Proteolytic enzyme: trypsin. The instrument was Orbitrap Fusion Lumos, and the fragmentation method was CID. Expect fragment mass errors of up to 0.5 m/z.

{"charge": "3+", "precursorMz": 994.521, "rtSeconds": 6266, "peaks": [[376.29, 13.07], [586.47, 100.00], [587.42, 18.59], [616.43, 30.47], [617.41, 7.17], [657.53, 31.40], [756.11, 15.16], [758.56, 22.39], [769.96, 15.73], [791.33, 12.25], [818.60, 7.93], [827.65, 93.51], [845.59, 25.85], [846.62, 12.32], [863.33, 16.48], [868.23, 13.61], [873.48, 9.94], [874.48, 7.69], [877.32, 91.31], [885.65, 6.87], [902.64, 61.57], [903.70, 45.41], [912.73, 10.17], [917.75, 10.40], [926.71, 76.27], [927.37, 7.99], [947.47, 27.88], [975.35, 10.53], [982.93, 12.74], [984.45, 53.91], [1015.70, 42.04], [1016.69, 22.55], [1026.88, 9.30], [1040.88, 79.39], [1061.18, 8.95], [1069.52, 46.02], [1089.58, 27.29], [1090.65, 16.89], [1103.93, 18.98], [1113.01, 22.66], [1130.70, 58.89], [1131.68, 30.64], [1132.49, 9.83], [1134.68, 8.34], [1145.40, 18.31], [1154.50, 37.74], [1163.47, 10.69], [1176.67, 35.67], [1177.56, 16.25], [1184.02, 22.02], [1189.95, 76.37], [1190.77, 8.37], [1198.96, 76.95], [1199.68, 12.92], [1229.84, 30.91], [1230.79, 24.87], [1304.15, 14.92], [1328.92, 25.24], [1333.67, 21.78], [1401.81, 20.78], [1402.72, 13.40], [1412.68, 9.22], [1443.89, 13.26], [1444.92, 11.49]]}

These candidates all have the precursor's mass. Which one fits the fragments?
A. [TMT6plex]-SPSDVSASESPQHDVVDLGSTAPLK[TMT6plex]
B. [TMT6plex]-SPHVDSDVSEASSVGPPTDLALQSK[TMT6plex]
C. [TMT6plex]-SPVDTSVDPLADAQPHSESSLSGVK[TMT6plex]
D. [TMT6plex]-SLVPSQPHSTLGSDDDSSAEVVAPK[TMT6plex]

Selected: A, [TMT6plex]-SPSDVSASESPQHDVVDLGSTAPLK[TMT6plex].

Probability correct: 0.99
Ion assignments:
ion	m/z
y1	376.29
y3	586.47
y4	657.53
y5	758.56
y6	845.59
y7	902.64
y8	1015.70
y9	1130.70
y10	1229.84
y11	1328.92
y12	1443.89
y13^2	791.33
y16^2	947.47
y21^2	1184.02
y24^2	1333.67
b4	616.43
b7	873.48
b9	1089.58
b10	1176.67
b12	1401.81
b13^2	769.96
b14^2	827.65
b15^2	877.32
b16^2	926.71
b17^2	984.45
b18^2	1040.88
b20^2	1113.01
b21^2	1163.47
b22^2	1198.96
y7-NH3	885.65
b14-H2O^2	818.60
b15-H2O^2	868.23
b16-H2O^2	917.75
y3 iso1	587.42
b4 iso1	617.41
y6 iso1	846.62
y8 iso1	1016.69
y9 iso1	1131.68
b10 iso1	1177.56
y10 iso1	1230.79
b12 iso1	1402.72
y12 iso1	1444.92